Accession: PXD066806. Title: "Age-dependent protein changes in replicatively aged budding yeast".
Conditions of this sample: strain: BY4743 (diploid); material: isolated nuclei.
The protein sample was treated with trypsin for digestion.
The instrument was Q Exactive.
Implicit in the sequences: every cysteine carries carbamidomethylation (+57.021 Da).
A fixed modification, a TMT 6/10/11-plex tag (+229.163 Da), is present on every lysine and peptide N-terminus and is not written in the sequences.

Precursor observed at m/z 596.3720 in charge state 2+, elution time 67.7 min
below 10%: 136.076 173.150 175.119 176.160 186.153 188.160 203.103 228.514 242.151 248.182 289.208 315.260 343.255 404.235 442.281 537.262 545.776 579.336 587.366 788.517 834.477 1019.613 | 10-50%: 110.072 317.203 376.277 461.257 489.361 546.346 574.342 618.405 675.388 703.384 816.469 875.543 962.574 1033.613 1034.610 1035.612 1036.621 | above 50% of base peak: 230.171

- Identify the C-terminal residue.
  Lysine (K)

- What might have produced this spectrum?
  SSGIELK
Certainty: very high
Not ruled out: none close

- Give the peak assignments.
  230.17 [cleaved tag]; 703.38 [b5]; 376.28 [y1]; 489.36 [y2]; 461.26 [b3]; 618.41 [y3]; 574.34 [b4]; 546.35 [a4]; 875.54 [y6]; 816.47 [b6]; 317.20 [b1]; 675.39 [a5]; 289.21 [a1]; 404.24 [b2]; 587.37 [parent-H2O^2+]; 788.52 [y5]

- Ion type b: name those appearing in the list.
  b1, b2, b3, b4, b5 and b6.

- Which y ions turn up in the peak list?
  y1, y2, y3, y5 and y6.

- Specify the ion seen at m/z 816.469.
  The m/z 816.469 peak is b6, meaning the first 6 residues (SSGIEL), charge 1+.